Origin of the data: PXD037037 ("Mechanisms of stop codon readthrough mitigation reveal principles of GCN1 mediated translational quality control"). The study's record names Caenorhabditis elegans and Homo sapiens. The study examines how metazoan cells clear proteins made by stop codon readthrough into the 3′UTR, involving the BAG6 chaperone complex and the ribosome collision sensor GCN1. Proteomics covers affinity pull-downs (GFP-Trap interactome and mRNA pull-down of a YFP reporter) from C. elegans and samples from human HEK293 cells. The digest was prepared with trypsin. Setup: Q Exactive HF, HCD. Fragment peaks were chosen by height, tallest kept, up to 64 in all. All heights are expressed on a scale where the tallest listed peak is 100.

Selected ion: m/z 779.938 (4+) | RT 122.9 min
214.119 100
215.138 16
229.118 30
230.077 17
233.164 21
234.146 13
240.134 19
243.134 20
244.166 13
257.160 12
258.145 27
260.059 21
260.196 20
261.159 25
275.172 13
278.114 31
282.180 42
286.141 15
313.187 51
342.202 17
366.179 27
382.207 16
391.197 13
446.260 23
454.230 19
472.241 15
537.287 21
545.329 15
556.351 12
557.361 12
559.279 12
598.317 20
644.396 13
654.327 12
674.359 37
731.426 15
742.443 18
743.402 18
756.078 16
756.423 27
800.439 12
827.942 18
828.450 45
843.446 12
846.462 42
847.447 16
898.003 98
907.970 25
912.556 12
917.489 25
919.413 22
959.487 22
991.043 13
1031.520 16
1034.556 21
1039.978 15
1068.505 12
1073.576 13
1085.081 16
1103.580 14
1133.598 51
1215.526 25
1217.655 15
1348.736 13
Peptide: VNVLSVAPAPTSSVPVIHQQLHQASPAIQK
Probability: 0.90
PTMs: none
Molecular formula: C139H230N40O41
Calculated monoisotopic mass: 3115.7142 Da
Backbone bonds with an ion: 12 of 29
Protein: LisH domain-containing protein (CELE_F46B6.5, H2L2B2)
Location: 190-219
Species: Caenorhabditis elegans
Fragment assignments: 214.119 is b2 | 240.134 is APA internal | 257.160 is y2-H2O | 258.145 is y2-NH3 | 275.172 is y2 | 282.180 is PAI internal | 286.141 is PTS internal | 313.187 is b3 | 454.230 is PAPTS internal | 472.241 is PTSSV internal | 556.351 is y5 | 743.402 is y13++ | 756.078 is y21+++ | 898.003 is y16++ | 991.043 is y18++ | 1034.556 is y19++ | 1085.081 is y20++ | 1133.598 is y21++ | 1217.655 is y23++ | 1348.736 is y12